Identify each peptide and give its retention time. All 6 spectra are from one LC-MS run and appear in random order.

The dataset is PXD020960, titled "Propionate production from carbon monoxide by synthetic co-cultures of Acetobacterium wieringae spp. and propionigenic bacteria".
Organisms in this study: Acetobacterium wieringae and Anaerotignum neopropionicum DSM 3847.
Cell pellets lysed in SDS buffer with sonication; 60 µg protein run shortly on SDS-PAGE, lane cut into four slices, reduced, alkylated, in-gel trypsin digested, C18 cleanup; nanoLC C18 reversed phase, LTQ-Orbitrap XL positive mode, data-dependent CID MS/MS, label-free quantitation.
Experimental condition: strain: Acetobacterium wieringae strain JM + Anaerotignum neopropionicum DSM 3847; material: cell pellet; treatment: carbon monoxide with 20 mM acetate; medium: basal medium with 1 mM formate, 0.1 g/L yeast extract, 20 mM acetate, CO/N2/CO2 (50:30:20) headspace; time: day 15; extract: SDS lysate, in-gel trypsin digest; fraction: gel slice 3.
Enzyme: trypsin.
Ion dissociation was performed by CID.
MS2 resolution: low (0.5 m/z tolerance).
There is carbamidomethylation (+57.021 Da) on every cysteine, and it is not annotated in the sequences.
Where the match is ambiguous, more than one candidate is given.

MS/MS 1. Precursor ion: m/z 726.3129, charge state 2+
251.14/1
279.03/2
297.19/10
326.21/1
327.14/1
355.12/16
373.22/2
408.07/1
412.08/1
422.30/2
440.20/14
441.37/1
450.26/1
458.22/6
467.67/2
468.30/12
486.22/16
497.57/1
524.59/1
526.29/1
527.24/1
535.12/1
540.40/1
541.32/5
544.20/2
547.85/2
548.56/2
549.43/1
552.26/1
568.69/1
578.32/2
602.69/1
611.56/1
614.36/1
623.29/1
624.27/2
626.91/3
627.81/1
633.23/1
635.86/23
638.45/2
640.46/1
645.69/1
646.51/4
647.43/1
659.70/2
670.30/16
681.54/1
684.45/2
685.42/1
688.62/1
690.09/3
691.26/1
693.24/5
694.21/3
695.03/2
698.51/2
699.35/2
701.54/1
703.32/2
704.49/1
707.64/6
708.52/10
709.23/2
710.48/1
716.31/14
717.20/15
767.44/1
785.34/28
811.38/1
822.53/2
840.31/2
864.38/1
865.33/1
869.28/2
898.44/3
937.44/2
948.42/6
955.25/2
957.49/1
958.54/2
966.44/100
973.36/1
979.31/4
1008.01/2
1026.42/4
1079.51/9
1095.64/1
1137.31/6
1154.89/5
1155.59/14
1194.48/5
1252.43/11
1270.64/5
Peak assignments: [(297.19, "y2 +DY"), (966.44, "y8"), (1079.51, "y9 +I"), (1194.48, "y10 +D"), (373.22, "b4"), (486.22, "b5 +I"), (1026.42, "b10"), (1155.59, "b11 +E"), (1270.64, "b12 +D"), (635.86, "b12^2"), (948.42, "y8-18"), (624.27, "y11-18^2"), (355.12, "b4-18"), (468.30, "b5-18"), (693.24, "b7-18"), (822.53, "b8-18"), (1252.43, "b12-18"), (458.22, "a5"), (717.20, "parent-18^2")]
ID: EGADIPKEDAEDY
Estimated confidence: very strong, 99%
RT (min): 21.5

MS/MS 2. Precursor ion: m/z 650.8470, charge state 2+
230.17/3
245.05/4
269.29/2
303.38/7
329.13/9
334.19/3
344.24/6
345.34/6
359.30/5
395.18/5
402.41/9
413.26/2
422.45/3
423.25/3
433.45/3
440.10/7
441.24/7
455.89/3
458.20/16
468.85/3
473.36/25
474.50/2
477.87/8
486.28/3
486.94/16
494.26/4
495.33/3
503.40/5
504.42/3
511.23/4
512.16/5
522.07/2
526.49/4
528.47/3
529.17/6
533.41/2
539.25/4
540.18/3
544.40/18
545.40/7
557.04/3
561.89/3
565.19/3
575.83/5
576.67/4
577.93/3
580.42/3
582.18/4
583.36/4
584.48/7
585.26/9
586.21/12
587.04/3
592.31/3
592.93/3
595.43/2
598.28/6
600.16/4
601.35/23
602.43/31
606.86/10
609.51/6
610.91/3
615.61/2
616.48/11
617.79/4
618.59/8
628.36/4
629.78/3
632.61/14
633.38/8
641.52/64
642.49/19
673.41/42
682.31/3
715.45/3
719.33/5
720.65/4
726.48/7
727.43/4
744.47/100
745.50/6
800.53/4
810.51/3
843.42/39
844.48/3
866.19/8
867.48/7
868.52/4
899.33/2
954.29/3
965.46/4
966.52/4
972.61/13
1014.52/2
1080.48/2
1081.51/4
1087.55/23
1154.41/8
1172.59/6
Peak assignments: [(402.41, "y3 +VRK"), (473.36, "y4 +A"), (602.43, "y5 +E"), (673.41, "y6 +A"), (744.47, "y7 +A"), (843.42, "y8 +V"), (972.61, "y9 +E"), (486.94, "y9^2"), (1087.55, "y10 +D"), (544.40, "y10^2"), (601.35, "y11^2 +N"), (329.13, "b3 +VND"), (458.20, "b4 +E"), (628.36, "b6 +VA"), (899.33, "b9 +AEA"), (585.26, "y5-17"), (726.48, "y7-18"), (477.87, "y9-18^2"), (440.10, "b4-18"), (539.25, "b5-18"), (682.31, "b7-17"), (641.52, "parent-18^2"), (474.50, "y4 isotope"), (745.50, "y7 isotope"), (844.48, "y8 isotope")]
ID: VNDEVAAEAVRK
Estimated confidence: very strong, 99%
RT (min): 15.9

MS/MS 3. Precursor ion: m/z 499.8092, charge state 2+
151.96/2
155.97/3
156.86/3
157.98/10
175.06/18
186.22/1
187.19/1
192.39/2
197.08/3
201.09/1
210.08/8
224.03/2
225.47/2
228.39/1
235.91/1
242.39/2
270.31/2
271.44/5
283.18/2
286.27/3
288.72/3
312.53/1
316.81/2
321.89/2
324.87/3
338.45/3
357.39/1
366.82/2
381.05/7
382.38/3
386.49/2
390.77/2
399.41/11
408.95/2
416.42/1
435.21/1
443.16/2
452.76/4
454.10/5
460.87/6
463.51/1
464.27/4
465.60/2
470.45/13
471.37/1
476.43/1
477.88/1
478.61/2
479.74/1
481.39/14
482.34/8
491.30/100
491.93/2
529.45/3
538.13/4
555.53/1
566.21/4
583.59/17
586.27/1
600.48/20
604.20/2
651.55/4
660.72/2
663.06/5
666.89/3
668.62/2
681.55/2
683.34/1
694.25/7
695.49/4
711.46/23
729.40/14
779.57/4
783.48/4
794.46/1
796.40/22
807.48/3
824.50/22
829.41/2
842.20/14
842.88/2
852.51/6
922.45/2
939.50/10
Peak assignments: [(175.06, "y1 +R"), (529.45, "y4 +IQI"), (600.48, "y5 +A"), (729.40, "y6 +E"), (399.41, "b3 +RLE"), (470.45, "b4 +A"), (583.59, "b5 +I"), (711.46, "b6 +Q"), (824.50, "b7 +I"), (157.98, "y1-17"), (382.38, "b3-17"), (807.48, "b7-17"), (491.30, "parent-18^2"), (471.37, "b4 isotope")]
ID: RLEAIQIR
Estimated confidence: strong, 95%
RT (min): 22.7

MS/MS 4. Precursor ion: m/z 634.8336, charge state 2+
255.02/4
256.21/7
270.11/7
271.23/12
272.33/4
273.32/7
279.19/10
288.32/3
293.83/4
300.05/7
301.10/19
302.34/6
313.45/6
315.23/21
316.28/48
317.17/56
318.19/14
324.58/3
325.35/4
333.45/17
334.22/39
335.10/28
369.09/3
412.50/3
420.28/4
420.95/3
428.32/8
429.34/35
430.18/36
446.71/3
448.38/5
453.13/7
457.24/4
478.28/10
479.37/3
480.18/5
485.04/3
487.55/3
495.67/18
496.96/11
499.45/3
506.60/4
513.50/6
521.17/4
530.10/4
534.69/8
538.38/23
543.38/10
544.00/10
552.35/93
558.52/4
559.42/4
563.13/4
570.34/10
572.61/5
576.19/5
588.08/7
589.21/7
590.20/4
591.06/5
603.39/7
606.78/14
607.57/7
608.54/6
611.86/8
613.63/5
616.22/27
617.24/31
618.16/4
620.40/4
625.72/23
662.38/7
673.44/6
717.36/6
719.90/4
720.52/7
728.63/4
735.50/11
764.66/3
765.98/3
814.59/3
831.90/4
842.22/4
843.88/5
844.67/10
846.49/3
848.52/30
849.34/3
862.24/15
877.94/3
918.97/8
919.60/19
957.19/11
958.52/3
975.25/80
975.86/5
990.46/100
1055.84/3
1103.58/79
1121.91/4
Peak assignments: [(279.19, "y2 +LF"), (662.38, "y6"), (315.23, "b3 +KEG"), (478.28, "b4 +Y"), (735.50, "b6 +EQ"), (848.52, "b7 +I"), (919.60, "b8 +A"), (990.46, "b9 +A"), (1103.58, "b10 +L"), (552.35, "b10^2"), (717.36, "b6-18"), (625.72, "parent-18^2"), (479.37, "b4 isotope"), (849.34, "b7 isotope")]
ID: KEGYEQIAALF
Estimated confidence: very strong, 99%
RT (min): 44.9

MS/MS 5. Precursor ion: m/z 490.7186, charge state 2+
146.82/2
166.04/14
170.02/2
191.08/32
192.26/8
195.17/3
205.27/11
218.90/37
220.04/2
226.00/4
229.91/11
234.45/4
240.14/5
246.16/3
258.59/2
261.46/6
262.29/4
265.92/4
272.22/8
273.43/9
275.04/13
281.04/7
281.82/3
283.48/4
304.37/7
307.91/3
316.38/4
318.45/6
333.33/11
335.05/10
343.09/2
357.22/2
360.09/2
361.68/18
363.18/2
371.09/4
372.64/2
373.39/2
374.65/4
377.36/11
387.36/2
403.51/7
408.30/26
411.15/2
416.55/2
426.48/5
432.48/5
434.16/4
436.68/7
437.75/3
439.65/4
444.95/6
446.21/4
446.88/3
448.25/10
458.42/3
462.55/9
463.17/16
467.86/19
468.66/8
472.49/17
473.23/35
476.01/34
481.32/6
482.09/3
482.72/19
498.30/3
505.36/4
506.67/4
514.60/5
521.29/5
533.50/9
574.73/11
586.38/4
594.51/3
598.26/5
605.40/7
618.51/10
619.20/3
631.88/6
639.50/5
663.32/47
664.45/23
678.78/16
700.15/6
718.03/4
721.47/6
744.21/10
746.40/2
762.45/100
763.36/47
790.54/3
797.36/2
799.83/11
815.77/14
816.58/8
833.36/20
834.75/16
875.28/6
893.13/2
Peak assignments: [(166.04, "y1 +F"), (281.04, "y2 +D"), (663.32, "y5 +MHN"), (762.45, "y6 +V"), (833.36, "y7 +A"), (218.90, "b2 +FA"), (586.38, "b5 +VMH"), (797.36, "b7-18"), (191.08, "a2"), (408.30, "b7^2 or y7-18^2"), (664.45, "y5 isotope"), (763.36, "y6 isotope")]
ID: FAVMHNDF
Estimated confidence: very strong, 98%
RT (min): 31.2

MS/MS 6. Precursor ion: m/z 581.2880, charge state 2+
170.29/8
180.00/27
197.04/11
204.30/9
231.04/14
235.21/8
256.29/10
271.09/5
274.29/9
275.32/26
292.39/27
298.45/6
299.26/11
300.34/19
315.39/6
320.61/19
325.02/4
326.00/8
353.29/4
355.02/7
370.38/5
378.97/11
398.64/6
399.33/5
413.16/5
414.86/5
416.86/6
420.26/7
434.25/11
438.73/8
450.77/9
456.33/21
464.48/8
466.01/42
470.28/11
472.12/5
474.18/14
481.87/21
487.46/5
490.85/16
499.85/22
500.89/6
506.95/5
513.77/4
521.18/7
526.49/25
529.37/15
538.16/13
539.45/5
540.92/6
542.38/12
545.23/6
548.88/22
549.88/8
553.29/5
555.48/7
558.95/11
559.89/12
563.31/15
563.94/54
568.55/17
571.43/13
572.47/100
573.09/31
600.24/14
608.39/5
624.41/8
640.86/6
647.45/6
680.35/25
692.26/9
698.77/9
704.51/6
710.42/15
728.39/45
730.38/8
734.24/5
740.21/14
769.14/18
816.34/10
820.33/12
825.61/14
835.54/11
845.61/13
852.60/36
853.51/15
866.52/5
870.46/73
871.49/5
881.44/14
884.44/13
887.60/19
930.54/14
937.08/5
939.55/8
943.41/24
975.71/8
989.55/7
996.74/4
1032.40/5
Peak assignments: [(434.25, "y4"), (571.43, "y5 +H"), (870.46, "y8 +SIV"), (499.85, "y9^2 +Q"), (728.39, "b6"), (825.61, "b7 +P"), (939.55, "b8 +N"), (553.29, "y5-18"), (474.18, "b4-18"), (710.42, "b6-18"), (572.47, "parent-18^2"), (871.49, "y8 isotope")]
ID: YQSIVHPNGF
Estimated confidence: very strong, 99%
RT (min): 28.7